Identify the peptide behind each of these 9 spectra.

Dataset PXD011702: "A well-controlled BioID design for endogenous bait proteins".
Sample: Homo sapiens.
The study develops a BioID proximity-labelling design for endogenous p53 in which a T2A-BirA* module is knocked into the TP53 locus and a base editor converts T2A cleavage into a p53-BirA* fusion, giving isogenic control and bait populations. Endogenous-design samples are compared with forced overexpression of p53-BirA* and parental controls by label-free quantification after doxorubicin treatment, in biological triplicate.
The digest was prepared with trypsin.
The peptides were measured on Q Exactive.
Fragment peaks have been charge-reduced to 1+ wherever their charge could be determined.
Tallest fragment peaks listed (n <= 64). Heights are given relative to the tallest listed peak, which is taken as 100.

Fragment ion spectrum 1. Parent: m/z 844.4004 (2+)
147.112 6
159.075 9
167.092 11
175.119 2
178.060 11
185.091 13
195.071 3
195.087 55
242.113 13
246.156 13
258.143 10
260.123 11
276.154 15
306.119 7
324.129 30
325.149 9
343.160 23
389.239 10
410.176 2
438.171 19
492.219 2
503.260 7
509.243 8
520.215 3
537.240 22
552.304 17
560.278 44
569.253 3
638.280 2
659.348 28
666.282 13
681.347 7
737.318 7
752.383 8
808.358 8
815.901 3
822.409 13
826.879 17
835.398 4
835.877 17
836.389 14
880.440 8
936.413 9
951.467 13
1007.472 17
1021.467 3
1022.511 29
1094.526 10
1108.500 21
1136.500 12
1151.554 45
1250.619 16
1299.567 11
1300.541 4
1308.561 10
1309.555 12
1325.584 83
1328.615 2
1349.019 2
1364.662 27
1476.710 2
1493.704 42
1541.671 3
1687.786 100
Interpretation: GHENVEAAQAEYIEK
Reliability: 0.99
Alternative assignments: none
Peak labels:
147.112,y1
167.092,a2
195.087,b2
258.143,y2-H2O
276.154,y2
306.119,b3-H2O
324.129,b3
325.149,internal-ENV-H2O
343.160,internal-ENV
389.239,y3
410.176,a4
438.171,b4
509.243,a5
520.215,b5-NH3
537.240,b5
552.304,y4
666.282,b6
681.347,y5
737.318,b7
752.383,y6
808.358,b8
835.398,precursor-H2O++
835.877,precursor-NH3++
880.440,y7
936.413,b9
951.467,y8
1022.511,y9
1108.500,a11
1136.500,b11
1151.554,y10
1250.619,y11
1299.567,b12
1364.662,y12
1493.704,y13
1541.671,b14
1687.786,precursor

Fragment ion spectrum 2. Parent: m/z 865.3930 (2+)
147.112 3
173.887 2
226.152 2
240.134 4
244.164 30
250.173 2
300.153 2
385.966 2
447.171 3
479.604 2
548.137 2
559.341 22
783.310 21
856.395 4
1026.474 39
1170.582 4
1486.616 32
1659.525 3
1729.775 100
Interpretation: ETSEEKPPAEGSEDPK
Reliability: 0.90
Alternative assignments: none
Peak labels:
147.112,y1
226.152,y2-H2O
244.164,y2
447.171,b4
856.395,precursor-H2O++
1026.474,y10
1486.616,b14
1729.775,precursor

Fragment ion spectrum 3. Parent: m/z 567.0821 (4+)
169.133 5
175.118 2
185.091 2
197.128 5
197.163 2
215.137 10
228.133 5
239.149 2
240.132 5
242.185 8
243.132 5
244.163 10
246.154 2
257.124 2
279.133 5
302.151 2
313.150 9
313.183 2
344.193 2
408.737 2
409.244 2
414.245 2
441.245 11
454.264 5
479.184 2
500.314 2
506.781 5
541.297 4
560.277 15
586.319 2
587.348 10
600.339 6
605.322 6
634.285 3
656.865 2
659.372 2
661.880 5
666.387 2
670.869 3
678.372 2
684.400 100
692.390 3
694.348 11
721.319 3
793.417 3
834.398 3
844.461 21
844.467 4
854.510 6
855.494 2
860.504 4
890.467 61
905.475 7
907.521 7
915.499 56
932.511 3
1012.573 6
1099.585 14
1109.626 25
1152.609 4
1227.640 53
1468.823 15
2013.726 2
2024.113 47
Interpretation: LKPPTLIHGQAPSAGLPSQKPK
Reliability: 0.90
Alternative assignments: none
Peak labels:
185.091,internal-PS
197.128,internal-TL-H2O
215.137,internal-TL
242.185,b2
244.163,y2
257.124,internal-GQA
313.150,internal-PSQ
344.193,internal-SQK
409.244,internal-PPTL
441.245,internal-PSQK
454.264,y9-H2O++
500.314,y4
506.781,y20++++
587.348,y5
661.880,b13-H2O++
666.387,y6-H2O
684.400,y6
854.510,y8
907.521,y9-H2O
915.499,y18++
1012.573,y10
1109.626,y11
1468.823,b15
2024.113,y20

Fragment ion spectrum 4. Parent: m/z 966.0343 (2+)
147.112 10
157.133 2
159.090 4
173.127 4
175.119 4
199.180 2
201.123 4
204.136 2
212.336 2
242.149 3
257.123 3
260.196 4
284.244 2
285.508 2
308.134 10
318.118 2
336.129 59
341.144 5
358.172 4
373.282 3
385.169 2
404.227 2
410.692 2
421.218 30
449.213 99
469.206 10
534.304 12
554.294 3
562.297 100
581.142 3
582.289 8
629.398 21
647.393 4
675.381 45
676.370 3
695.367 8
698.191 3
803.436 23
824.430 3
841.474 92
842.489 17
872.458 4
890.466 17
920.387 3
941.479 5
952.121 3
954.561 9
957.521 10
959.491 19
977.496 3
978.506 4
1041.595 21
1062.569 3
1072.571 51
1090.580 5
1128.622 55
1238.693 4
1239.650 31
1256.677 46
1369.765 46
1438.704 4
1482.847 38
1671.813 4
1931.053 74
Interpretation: [Gln->pyro-Glu]-QSHLLLQSSIPDQQLLK
Reliability: 0.99
Alternative assignments: none
Peak labels:
147.112,y1
173.127,internal-SI-CO
201.123,internal-SI
242.149,internal-LQ
257.123,internal-QQ
260.196,y2
308.134,a3
318.118,b3-H2O
336.129,b3
341.144,internal-PDQ
373.282,y3
421.218,a4
449.213,b4
469.206,internal-PDQQ
534.304,a5
562.297,b5
582.289,internal-PDQQL
629.398,y5
675.381,b6
676.370,y12-H2O++
695.367,internal-PDQQLL
803.436,b7
841.474,y7
872.458,b8-H2O
890.466,b8
954.561,y8
957.521,precursor-NH3++
959.491,b9-H2O
977.496,b9
978.506,b9 isotope
1041.595,y9
1072.571,b10-H2O
1090.580,b10
1128.622,y10
1239.650,y11-NH3
1256.677,y11
1369.765,y12
1482.847,y13
1931.053,precursor

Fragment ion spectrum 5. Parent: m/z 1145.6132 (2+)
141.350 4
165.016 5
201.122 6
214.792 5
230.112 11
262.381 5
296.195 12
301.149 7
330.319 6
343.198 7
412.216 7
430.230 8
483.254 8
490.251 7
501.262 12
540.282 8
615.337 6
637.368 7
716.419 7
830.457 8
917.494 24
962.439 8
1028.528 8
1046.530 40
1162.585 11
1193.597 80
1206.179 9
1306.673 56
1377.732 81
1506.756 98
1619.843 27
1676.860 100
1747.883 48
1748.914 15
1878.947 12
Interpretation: ISLTQAGLEALFESNLLDDLK
Reliability: 0.99
Alternative assignments: none
Peak labels:
201.122,b2
230.112,internal-TQ
296.195,b3-H2O
301.149,internal-TQA
343.198,internal-LTQ
430.230,internal-SLTQ
490.251,y4
716.419,y6
830.457,y7
917.494,y8
1028.528,y9-H2O
1046.530,y9
1193.597,y10
1306.673,y11
1377.732,y12
1506.756,y13
1619.843,y14
1676.860,y15
1747.883,y16

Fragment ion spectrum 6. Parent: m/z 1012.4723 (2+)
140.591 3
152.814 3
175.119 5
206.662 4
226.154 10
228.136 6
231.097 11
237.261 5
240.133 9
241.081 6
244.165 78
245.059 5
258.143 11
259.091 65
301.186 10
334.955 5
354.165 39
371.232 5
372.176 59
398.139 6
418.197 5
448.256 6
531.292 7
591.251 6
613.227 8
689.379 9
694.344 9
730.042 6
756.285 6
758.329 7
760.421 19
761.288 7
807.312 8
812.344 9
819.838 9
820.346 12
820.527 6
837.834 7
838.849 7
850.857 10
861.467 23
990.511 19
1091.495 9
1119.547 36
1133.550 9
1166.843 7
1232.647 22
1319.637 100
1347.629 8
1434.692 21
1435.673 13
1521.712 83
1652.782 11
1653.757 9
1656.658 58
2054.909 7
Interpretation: EELMSSDLEETAGSTSIPK
Reliability: 0.99
Alternative assignments: none
Peak labels:
226.154,y2-H2O
231.097,a2
241.081,b2-H2O
244.165,y2
259.091,b2
354.165,b3-H2O
372.176,b3
689.379,y7
760.421,y8
861.467,y9
990.511,y10
1119.547,y11
1232.647,y12
1434.692,y14
1521.712,y15
1652.782,y16

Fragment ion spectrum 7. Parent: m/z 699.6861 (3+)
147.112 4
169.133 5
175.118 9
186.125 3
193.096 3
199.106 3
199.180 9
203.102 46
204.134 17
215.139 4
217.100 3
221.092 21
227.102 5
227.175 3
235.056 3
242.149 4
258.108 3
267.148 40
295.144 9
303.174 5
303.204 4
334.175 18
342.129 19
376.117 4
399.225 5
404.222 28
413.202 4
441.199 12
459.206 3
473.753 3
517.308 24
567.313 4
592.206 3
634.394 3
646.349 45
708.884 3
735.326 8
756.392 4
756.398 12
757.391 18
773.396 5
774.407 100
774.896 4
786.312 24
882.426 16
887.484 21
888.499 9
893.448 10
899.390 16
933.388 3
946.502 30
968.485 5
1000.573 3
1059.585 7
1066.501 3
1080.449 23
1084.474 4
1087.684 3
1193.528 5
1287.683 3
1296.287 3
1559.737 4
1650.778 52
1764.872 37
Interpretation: YGIICMEDLIHEIYTVGK
Reliability: 0.99
Alternative assignments: none
Peak labels:
147.112,y1
186.125,y2-H2O
193.096,a2
204.134,y2
221.092,b2
303.204,y3
334.175,b3
376.117,internal-MED
473.753,y8++
567.313,y5
708.884,y12++
774.407,y13++
882.426,y15++
946.502,y8
1059.585,y9
1287.683,y11
1650.778,y14

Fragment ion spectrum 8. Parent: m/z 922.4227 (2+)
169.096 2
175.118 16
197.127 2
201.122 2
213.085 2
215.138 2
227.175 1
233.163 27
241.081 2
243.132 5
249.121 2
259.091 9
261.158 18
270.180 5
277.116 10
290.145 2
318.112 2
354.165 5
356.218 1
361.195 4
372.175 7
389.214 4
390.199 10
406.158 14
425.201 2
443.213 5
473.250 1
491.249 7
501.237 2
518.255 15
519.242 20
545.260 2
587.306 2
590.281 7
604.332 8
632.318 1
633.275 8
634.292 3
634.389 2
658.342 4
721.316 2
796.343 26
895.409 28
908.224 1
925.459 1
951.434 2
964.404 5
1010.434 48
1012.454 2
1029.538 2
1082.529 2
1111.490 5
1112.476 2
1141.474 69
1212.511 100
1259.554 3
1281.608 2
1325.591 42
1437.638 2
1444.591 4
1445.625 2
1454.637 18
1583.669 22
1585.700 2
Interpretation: LFEELAMDVYDEVDR
Reliability: 0.99
Alternative assignments: none
Peak labels:
175.118,y1
215.138,internal-EL-CO
233.163,a2
241.081,internal-EE-H2O
243.132,internal-EL
249.121,internal-FE-CO
259.091,internal-EE
261.158,b2
277.116,internal-FE
290.145,y2
318.112,internal-AMD
354.165,internal-EEL-H2O
372.175,internal-EEL
389.214,y3
390.199,b3
406.158,internal-FEE
443.213,internal-EELA
491.249,a4
501.237,b4-H2O
518.255,y4
519.242,b4
604.332,a5
632.318,b5
633.275,y5
796.343,y6
895.409,y7
1010.434,y8
1141.474,y9
1212.511,y10
1325.591,y11
1454.637,y12
1583.669,y13

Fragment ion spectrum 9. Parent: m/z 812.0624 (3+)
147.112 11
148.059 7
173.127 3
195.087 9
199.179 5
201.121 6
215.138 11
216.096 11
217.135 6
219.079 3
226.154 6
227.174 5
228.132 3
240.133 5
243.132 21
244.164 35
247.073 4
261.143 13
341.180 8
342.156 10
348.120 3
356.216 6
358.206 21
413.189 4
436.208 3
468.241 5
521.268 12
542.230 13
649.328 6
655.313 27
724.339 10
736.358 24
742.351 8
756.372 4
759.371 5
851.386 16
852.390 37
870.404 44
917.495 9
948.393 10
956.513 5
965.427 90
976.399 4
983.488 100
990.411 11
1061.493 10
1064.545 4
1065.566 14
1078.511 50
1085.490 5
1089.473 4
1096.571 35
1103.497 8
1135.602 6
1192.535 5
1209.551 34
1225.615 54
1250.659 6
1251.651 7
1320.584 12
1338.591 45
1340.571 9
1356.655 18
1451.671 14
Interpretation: GHFAELSQLLEMLNDSQYNPK
Reliability: 0.99
Alternative assignments: none
Peak labels:
147.112,y1
173.127,internal-LS-CO
195.087,b2
199.179,internal-LL-CO
201.121,internal-LS
215.138,internal-EL-CO
216.096,internal-SQ
226.154,y2-H2O
227.174,internal-LL
228.132,internal-LN
243.132,internal-EL
244.164,y2
341.180,y3-NH3
342.156,b3
356.216,internal-LLE
358.206,y3
413.189,b4
521.268,y4
542.230,b5
649.328,y5
655.313,b6
724.339,b7-H2O
736.358,y6
742.351,b7
851.386,y7
852.390,b8-H2O
870.404,b8
948.393,y8-NH3
965.427,y8
983.488,b9
1061.493,y9-NH3
1078.511,y9
1096.571,b10
1209.551,y10
1225.615,b11
1320.584,y11-H2O
1338.591,y11
1356.655,b12
1451.671,y12